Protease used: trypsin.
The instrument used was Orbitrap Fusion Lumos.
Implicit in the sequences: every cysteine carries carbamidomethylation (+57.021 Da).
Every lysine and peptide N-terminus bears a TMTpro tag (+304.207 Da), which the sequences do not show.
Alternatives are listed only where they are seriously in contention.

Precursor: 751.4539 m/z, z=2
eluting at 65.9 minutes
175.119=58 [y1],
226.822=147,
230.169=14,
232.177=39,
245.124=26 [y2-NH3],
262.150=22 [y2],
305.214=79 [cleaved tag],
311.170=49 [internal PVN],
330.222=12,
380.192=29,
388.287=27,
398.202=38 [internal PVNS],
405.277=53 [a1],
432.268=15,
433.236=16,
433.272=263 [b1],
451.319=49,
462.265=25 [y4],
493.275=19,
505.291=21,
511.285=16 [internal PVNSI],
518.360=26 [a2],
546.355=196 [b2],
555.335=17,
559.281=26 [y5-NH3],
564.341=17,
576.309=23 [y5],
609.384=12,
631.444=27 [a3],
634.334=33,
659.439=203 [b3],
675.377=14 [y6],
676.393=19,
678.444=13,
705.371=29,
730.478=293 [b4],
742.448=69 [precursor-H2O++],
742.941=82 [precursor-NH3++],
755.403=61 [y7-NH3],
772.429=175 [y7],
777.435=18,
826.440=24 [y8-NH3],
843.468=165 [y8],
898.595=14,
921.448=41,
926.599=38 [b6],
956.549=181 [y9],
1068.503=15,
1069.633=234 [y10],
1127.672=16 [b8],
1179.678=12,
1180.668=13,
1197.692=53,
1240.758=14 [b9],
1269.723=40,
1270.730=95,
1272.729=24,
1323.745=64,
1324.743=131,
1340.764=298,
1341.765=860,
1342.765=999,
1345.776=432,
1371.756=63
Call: QLLAPVNSISR (0.99)
Modifications: only the fixed ones; Monoisotopic mass: 1500.8949 Da; Error: -1.1 ppm; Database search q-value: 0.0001